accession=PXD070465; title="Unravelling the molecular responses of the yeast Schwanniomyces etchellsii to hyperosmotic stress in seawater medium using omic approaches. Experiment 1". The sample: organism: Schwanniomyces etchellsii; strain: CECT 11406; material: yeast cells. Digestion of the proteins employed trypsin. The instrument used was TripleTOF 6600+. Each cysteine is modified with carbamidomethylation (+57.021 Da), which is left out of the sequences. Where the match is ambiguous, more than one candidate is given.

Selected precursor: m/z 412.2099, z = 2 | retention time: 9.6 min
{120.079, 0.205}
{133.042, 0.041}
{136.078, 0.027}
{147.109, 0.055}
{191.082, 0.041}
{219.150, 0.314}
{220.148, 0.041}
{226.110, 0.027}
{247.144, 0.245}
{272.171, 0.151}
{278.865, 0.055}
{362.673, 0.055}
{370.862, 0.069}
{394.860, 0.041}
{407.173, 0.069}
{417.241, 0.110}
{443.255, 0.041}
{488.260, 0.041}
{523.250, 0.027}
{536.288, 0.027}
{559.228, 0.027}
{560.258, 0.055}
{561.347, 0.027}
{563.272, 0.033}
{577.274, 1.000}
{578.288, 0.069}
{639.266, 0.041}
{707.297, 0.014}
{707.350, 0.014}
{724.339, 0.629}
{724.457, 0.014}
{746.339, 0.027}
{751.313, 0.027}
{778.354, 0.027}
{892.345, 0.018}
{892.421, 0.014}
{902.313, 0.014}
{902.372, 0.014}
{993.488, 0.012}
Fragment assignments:
| m/z | ion |
|---|---|
| 577.274 | y5 |
| 724.339 | y6 |
| 219.150 | a2 |
| 247.144 | b2 |
| 120.079 | imm(F) |
| 417.241 | y4 |
| 407.173 | b3 |
| 362.673 | y6++ |
| 560.258 | y5-NH3 |
| 133.042 | imm(C(cam)) |
| 563.272 | b5 |
Candidate: VFCVGNK
Confidence: 95%
Could also be: none
Modifications: only the fixed ones
Calculated mass: 822.4058 Da
Error: -0.7 ppm
Neutral mass: 822.405 Da
Order not shown by the fragments: V4-G5, N6-K7